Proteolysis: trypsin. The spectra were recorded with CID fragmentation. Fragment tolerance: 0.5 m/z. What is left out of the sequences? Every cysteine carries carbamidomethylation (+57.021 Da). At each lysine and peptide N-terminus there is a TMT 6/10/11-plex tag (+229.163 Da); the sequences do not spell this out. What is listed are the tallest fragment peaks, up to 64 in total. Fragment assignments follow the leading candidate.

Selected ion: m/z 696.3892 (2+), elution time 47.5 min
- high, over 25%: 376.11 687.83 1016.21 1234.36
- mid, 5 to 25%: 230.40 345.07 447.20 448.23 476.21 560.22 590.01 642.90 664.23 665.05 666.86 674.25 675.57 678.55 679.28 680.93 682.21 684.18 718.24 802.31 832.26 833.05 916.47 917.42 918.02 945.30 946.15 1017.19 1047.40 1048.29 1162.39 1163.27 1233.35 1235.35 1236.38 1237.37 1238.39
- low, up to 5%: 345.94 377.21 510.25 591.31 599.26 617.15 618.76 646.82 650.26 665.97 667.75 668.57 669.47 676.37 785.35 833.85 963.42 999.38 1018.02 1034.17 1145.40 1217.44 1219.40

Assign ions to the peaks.
345.07,b1
376.11,y1
377.21,y1 M+1
447.20,y2
476.21,b2
560.22,y3
590.01,b3
674.25,y4
718.24,b4
785.35,y5-NH3
802.31,y5
832.26,b5
916.47,y6
917.42,y6 M+1
945.30,b6
946.15,b6 M+1
999.38,b7-NH3
1016.21,b7
1017.19,b7 M+1
1047.40,y7
1048.29,y7 M+1

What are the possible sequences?
* DMNQNLAK [0.99]

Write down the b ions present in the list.
b1, b2, b3, b4, b5, b6 and b7.

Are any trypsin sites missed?
No, none.

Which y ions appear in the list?
y1, y2, y3, y4, y5, y6 and y7.